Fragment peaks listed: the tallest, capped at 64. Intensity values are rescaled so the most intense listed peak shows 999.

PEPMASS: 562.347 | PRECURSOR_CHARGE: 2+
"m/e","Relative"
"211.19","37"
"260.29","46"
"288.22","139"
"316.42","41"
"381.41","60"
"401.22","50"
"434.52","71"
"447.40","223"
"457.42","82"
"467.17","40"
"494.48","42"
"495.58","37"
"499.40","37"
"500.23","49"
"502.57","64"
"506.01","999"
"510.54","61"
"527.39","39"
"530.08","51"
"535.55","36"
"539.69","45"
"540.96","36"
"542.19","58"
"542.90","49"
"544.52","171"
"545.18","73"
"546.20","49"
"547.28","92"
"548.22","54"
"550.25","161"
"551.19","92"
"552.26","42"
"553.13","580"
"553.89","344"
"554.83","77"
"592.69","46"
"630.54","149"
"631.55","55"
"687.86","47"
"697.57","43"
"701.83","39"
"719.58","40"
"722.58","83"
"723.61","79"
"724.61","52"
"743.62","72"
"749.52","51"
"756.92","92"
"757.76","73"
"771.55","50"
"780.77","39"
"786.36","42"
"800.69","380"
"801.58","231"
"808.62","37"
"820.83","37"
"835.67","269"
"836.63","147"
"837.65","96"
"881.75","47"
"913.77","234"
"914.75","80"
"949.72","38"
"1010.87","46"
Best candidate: LPIGLENVIR, 99%
Modified residues: none
Formula: C51H90N14O14
Explained intensity: 48%
Taxon: Selaginella moellendorffii
Order not fixed by the main ion series: E6-V8
Interpreted peaks: 288.22 (y2), 381.41 (b4), 457.42 (y8++), 494.48 (b5), 506.01 (y9++), 553.13 (precursor-H2O++), 630.54 (y5), 631.55 (y5 iso1), 719.58 (b7-H2O), 743.62 (y6), 800.69 (y7), 801.58 (y7 iso1), 808.62 (a8), 913.77 (y8), 914.75 (y8 iso1), 949.72 (b9), 1010.87 (y9)

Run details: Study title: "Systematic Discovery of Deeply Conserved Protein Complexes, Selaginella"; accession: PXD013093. The sample was prepared from Selaginella moellendorffii. Sample conditions: run type: fraction series; material: green tissue; extract: native protein extract, size exclusion chromatography; fraction: SEC fraction 05. Protease used: trypsin. For these measurements the instrument was Orbitrap Fusion Lumos. Low-resolution MS/MS; allow 0.5 m/z on fragment masses.